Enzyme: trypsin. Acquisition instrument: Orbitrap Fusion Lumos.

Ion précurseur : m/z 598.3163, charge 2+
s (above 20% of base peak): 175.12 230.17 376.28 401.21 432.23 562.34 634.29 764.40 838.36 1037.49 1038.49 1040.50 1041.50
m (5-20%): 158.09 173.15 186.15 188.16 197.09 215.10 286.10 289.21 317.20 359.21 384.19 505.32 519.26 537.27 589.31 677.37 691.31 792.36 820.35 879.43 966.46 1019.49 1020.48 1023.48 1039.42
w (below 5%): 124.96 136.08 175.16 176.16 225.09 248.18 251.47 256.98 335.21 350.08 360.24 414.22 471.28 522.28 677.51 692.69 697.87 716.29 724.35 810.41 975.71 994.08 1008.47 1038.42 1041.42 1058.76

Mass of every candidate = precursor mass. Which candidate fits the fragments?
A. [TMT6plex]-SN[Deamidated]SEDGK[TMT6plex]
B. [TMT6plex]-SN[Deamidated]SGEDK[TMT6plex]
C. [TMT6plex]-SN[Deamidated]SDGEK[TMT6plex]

Pick C, [TMT6plex]-SN[Deamidated]SDGEK[TMT6plex]. b and y ion matches: 8 for A, 8 for B and 12 for C.

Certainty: 99%
Annotated peaks: {"230.17": "intact tag", "634.29": "b4", "562.34": "y3", "432.23": "b2", "376.28": "y1", "764.40": "y5", "820.35": "b6", "317.20": "b1", "792.36": "a6", "691.31": "b5", "879.43": "y6", "289.21": "a1", "519.26": "b3", "677.37": "y4", "589.31": "parent-H2O^2+", "505.32": "y2", "414.22": "b2-H2O"}